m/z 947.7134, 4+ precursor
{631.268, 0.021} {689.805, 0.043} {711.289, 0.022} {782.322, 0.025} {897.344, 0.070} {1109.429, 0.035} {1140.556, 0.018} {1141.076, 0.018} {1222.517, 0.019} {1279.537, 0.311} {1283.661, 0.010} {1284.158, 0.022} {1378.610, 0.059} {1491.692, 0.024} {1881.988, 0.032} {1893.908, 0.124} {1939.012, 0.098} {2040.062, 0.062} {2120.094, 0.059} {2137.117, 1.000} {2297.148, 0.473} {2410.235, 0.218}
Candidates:
1. DAGGC(+57.02)LHADPDLGVLC(+57.02)PTGC(+57.02)QLQEALLQQERPIR 90%
Formula: C158H259N49O53S3; Calculated mass: 3786.8240 Da; Precursor mass error: +0.1 ppm; Intensity explained: 95%; Bonds covered: 12 of 33; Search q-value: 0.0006; Protein's organism: Homo sapiens; Precursor neutral mass: 3786.824 Da
What each peak is:
{631.268, 0.021}(b13-18(2+)) {689.805, 0.043}(b14(2+)) {711.289, 0.022}(b7) {782.322, 0.025}(b8) {897.344, 0.070}(b9) {1109.429, 0.035}(b11) {1140.556, 0.018}(y19-17(2+)) {1141.076, 0.018}(?) {1222.517, 0.019}(b12) {1279.537, 0.311}(b13) {1283.661, 0.010}(y22(2+)) {1284.158, 0.022}(y22(2+) M+1) {1378.610, 0.059}(b14) {1491.692, 0.024}(b15) {1881.988, 0.032}(y15) {1893.908, 0.124}(?) {1939.012, 0.098}(y16) {2040.062, 0.062}(y17) {2120.094, 0.059}(y18-17) {2137.117, 1.000}(y18) {2297.148, 0.473}(y19) {2410.235, 0.218}(y20)

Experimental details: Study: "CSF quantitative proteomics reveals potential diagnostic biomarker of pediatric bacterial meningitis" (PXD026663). The biological source of the sample is Homo sapiens. Experimental condition: material: cerebrospinal fluid. The protein sample was treated with trypsin for digestion. The mass spectrometer was Q Exactive. The software merged each recognised isotope cluster into one peak at charge 1.